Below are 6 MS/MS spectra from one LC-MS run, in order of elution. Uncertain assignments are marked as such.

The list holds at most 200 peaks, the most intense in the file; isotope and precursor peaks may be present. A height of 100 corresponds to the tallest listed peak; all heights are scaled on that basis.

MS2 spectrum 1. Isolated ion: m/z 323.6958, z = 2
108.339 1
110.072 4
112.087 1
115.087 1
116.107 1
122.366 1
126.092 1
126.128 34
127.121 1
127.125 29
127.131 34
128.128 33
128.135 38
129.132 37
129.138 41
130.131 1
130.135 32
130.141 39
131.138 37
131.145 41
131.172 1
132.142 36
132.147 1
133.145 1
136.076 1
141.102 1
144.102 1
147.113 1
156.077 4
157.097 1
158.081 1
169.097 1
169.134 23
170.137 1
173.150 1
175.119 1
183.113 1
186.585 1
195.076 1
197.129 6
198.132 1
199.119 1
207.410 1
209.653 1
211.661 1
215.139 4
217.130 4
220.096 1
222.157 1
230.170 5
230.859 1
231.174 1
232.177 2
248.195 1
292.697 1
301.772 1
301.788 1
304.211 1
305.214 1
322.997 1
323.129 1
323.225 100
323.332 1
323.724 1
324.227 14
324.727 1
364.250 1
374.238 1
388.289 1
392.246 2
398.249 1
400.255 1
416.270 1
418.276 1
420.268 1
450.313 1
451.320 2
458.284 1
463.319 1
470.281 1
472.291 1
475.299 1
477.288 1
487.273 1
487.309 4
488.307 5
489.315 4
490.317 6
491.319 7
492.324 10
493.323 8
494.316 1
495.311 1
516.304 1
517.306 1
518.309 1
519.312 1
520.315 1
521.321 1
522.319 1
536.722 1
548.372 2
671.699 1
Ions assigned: no ion series assigned
Proposed peptide: not identified

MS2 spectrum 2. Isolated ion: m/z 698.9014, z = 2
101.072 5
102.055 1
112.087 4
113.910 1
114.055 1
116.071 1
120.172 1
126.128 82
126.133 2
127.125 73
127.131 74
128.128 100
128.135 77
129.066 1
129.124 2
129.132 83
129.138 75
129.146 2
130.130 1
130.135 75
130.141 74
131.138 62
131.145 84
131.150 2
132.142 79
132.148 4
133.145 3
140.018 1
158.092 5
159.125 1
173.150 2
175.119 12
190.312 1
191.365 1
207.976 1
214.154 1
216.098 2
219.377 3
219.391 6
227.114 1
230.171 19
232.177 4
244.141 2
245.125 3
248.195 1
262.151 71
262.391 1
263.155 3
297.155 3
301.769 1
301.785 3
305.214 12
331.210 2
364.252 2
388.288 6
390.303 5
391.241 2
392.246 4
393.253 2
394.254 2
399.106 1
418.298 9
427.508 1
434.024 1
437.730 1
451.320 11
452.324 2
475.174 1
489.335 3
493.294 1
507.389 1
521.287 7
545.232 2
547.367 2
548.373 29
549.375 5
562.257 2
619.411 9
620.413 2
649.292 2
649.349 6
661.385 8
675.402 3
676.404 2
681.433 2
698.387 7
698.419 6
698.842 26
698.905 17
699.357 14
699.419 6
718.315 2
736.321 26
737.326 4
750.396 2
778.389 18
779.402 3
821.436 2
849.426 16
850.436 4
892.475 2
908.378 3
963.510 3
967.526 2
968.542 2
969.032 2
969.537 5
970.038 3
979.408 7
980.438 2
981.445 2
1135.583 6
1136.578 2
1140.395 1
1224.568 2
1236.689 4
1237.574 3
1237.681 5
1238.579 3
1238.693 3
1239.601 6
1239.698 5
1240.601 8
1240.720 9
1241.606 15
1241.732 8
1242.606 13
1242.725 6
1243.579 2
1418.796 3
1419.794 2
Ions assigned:
451.320 → y1 +K[+304.2071]
548.373 → y2 +P
619.411 → y3 +A
392.246 → b1 +[+304.2071]-S
521.287 → b2 +E
649.349 → b3 +Q
778.389 → b4 +E
849.426 → b5 +A
364.252 → a1
493.294 → a2
750.396 → a4
821.436 → a5
101.072 → imm(Q)
102.055 → imm(E)
305.214 → tag ion
126.128 → tag reporter
126.133 → tag reporter
127.125 → tag reporter
127.131 → tag reporter
128.128 → tag reporter
128.135 → tag reporter
129.132 → tag reporter
129.138 → tag reporter
130.130 → tag reporter
130.135 → tag reporter
130.141 → tag reporter
131.138 → tag reporter
131.145 → tag reporter
131.150 → tag reporter
132.142 → tag reporter
132.148 → tag reporter
133.145 → tag reporter
393.253 → b1 isotope
452.324 → y1 isotope
549.375 → y2 isotope
620.413 → y3 isotope
850.436 → b5 isotope
Proposed peptide: [+304.2071]-SEQEAPK[+304.2071] (confidence 80%)

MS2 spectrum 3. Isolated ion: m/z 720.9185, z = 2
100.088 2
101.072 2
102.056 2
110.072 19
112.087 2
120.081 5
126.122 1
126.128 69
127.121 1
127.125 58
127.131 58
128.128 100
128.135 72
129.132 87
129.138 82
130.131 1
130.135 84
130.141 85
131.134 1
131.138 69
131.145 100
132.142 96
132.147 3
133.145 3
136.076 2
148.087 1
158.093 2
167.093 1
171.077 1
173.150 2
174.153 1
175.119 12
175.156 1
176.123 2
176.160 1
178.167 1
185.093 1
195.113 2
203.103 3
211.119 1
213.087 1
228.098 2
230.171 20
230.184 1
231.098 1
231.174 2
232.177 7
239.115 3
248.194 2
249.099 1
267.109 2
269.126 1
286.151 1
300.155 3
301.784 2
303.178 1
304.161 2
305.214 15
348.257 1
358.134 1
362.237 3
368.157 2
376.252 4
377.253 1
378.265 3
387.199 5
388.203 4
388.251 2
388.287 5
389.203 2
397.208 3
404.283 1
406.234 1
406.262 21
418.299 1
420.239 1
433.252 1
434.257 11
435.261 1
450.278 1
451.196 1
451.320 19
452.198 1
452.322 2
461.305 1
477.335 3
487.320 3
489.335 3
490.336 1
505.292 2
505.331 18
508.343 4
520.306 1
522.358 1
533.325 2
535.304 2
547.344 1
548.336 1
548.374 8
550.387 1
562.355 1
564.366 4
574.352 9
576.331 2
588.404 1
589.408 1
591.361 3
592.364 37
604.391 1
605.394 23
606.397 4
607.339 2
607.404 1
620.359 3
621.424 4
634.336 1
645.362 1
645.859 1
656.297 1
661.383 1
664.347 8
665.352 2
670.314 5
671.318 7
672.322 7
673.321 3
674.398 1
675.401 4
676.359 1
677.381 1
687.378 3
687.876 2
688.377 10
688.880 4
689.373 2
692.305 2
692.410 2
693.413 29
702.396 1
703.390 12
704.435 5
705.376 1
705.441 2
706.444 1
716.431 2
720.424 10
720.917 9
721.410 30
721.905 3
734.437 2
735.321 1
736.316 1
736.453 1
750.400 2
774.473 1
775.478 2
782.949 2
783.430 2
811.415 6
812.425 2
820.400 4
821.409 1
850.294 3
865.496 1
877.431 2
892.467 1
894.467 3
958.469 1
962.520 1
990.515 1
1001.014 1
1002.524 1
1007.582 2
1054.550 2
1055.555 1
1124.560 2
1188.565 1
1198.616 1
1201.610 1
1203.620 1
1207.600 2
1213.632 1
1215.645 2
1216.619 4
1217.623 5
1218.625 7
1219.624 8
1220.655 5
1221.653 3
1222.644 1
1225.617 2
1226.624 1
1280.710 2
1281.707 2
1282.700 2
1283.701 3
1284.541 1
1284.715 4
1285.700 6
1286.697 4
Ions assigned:
451.320 → y1 +K[+304.2071]
621.424 → y3 +GL
736.453 → y4 +D
865.496 → y5 +E
433.252 → y5 2+
1007.582 → y7 +AA
434.257 → b1 +[+304.2071]-E
505.292 → b2 +A
576.331 → b3 +A
705.376 → b4 +E
820.400 → b5 +D
877.431 → b6 +G
990.515 → b7 +L
604.391 → y3-NH3
406.262 → a1
548.336 → a3
677.381 → a4
720.917 → p 2+
102.056 → imm(E)
305.214 → tag ion
126.122 → tag reporter
126.128 → tag reporter
127.121 → tag reporter
127.125 → tag reporter
127.131 → tag reporter
128.128 → tag reporter
128.135 → tag reporter
129.132 → tag reporter
129.138 → tag reporter
130.131 → tag reporter
130.135 → tag reporter
130.141 → tag reporter
131.134 → tag reporter
131.138 → tag reporter
131.145 → tag reporter
132.142 → tag reporter
132.147 → tag reporter
133.145 → tag reporter
435.261 → b1 isotope
452.322 → y1 isotope
821.409 → b5 isotope
Proposed peptide: [+304.2071]-EAAEDGLK[+304.2071] (confidence 55%)

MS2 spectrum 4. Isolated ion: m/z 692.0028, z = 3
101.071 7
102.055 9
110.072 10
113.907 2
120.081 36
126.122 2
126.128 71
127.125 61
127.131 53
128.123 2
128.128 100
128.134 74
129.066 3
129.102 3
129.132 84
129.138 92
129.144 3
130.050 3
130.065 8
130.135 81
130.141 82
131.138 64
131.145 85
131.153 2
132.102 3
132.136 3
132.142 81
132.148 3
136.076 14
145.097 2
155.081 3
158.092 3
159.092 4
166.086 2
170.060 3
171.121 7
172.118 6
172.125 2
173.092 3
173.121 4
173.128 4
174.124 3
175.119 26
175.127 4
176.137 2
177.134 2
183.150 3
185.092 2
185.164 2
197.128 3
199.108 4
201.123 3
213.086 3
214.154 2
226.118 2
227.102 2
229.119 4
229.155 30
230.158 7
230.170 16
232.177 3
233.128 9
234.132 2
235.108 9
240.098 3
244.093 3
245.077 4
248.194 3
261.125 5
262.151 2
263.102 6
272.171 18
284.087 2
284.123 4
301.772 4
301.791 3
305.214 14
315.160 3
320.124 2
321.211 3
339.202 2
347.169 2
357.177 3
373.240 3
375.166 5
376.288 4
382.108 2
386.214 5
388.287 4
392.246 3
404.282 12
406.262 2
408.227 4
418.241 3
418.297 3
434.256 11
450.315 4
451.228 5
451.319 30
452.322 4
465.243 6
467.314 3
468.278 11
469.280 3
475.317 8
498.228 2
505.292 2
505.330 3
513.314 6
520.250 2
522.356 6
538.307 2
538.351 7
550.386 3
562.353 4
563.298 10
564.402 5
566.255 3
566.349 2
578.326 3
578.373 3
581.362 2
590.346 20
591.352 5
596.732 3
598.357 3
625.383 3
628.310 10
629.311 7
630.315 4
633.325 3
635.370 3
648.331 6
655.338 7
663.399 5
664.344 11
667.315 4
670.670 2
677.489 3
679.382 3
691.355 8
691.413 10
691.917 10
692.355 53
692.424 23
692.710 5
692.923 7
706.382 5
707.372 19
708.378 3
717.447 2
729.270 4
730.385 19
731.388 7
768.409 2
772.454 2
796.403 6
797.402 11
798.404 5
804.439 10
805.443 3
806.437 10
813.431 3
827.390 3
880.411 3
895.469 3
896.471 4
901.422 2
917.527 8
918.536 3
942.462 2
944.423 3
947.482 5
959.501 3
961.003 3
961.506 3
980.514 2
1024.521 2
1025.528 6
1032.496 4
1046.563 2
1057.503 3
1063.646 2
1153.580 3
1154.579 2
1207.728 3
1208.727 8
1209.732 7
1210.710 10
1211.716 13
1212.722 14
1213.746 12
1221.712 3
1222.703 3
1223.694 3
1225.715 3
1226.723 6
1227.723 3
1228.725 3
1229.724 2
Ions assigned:
175.119 → y1 +R
262.151 → y2 +S
418.241 → y4 +GV
633.325 → y6 +SQ
730.385 → y7 +P
465.243 → b1 +[+304.2071]-C[+57.0215]
578.326 → b2 +L
707.372 → b3 +E
806.437 → b4 +V
158.092 → y1-NH3
357.177 → y7-NH3 2+
942.462 → y9-CH4SO
679.382 → a3
670.670 → p-CH4SO 3+
101.071 → imm(Q)
102.055 → imm(E)
120.081 → imm(F)
305.214 → tag ion
126.122 → tag reporter
126.128 → tag reporter
127.125 → tag reporter
127.131 → tag reporter
128.123 → tag reporter
128.128 → tag reporter
128.134 → tag reporter
129.132 → tag reporter
129.138 → tag reporter
129.144 → tag reporter
130.135 → tag reporter
130.141 → tag reporter
131.138 → tag reporter
131.145 → tag reporter
132.136 → tag reporter
132.142 → tag reporter
132.148 → tag reporter
708.378 → b3 isotope
731.388 → y7 isotope
Proposed peptide: [+304.2071]-C[+57.0215]LEVFDEM[+15.9949]PSQGVSR (confidence 85%)
Molecular formula: C81[13C]7H141N21[15N]2O30S2; Theoretical neutral mass: 2072.9832 Da

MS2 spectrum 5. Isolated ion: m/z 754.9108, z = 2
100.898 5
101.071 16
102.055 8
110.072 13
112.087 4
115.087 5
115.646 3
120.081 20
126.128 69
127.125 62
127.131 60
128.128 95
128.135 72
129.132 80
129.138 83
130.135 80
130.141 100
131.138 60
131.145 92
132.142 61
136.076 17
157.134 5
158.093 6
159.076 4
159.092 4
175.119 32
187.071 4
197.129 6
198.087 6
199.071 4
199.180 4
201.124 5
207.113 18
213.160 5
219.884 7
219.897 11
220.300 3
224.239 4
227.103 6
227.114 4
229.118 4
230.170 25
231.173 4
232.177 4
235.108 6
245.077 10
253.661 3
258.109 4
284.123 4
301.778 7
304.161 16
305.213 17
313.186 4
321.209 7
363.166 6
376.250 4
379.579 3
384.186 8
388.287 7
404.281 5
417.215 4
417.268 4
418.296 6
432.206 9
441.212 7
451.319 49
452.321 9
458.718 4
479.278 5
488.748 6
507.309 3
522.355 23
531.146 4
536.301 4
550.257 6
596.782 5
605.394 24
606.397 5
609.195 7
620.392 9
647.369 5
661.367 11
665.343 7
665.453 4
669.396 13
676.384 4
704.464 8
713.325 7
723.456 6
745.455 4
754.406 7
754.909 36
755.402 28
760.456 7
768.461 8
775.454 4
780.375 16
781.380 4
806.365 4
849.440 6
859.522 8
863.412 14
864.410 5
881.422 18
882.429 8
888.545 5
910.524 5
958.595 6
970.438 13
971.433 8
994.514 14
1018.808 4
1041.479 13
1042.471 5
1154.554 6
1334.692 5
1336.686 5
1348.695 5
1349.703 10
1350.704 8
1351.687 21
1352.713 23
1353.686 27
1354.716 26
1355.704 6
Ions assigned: no ion series assigned
Proposed peptide: unknown

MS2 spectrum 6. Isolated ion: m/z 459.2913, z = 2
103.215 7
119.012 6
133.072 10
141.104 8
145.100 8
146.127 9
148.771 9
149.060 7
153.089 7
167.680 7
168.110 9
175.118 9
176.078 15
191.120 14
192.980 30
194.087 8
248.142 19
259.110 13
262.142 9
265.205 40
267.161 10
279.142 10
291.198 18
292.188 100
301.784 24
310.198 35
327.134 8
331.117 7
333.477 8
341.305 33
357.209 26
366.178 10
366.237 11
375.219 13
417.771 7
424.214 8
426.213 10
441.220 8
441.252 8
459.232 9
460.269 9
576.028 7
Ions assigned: no ion series assigned
Proposed peptide: none found

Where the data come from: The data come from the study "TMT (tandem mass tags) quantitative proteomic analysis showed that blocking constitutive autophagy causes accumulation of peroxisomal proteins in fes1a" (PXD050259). The sample was prepared from Arabidopsis thaliana. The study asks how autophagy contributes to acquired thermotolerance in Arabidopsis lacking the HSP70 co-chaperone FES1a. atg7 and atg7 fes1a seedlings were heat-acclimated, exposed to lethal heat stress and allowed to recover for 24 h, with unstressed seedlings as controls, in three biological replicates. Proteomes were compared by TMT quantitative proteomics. Conditions of this sample: material: seedlings; medium: MS solid medium. Protease: trypsin. Recorded with HCD fragmentation (instrument: Q Exactive HF).